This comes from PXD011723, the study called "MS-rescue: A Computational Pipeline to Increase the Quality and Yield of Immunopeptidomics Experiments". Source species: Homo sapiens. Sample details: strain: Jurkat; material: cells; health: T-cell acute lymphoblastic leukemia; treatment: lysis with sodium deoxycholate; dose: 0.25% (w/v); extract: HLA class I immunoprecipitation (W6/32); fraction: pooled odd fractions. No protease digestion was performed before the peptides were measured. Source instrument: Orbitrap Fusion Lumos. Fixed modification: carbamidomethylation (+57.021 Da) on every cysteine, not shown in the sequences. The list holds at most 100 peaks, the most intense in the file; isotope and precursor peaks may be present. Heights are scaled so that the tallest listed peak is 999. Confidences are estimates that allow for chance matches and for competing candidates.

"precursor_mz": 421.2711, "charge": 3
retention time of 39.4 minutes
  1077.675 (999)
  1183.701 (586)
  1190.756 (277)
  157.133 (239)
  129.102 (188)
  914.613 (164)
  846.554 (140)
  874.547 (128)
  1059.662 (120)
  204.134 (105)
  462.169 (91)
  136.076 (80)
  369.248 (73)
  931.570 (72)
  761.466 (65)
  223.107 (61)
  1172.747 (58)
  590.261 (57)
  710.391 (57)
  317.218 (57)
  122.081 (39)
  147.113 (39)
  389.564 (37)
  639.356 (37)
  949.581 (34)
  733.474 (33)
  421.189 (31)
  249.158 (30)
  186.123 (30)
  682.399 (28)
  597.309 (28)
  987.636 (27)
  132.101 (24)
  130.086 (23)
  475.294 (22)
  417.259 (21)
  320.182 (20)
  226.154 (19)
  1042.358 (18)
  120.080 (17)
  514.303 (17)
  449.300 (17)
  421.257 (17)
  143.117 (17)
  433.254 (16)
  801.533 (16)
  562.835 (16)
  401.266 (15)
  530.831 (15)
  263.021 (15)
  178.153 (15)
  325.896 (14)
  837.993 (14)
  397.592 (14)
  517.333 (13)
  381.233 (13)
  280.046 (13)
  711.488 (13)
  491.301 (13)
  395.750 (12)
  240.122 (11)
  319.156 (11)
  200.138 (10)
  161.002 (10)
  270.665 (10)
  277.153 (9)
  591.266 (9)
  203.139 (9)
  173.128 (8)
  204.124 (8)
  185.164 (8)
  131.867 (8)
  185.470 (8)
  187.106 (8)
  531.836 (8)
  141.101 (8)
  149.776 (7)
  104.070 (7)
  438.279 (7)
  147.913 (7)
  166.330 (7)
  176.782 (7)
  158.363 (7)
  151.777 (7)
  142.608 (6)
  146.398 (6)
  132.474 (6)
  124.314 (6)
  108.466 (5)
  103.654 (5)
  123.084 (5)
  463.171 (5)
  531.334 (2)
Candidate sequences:
1. ALYLRKTVLGK, probability 98%
Modified residues: none
Chemical formula: C59H104N16O14
Calculated monoisotopic mass: 1260.7918 Da
Mass error: -0.3 ppm
Intensity explained: 54%
Precursor neutral mass: 1260.791 Da
Identified fragments:
y1-H2O	129.102
y1-NH3	130.086
imm Y	136.076
y1	147.113
a2	157.133
y2-H2O	186.123
y2-NH3	187.106
y2	204.134
int(LY-CO)	249.158
int(LY)	277.153
y3	317.218
y10+++	397.592
y7++	401.266
int(YLR)	433.254
y8-NH3++	449.300
y5	517.333
y9-NH3++	530.831
y9-NH3++ isotope	531.334
y7	801.533
y8	914.613
y9-H2O	1059.662
y9	1077.675
y10-H2O	1172.747
y10	1190.756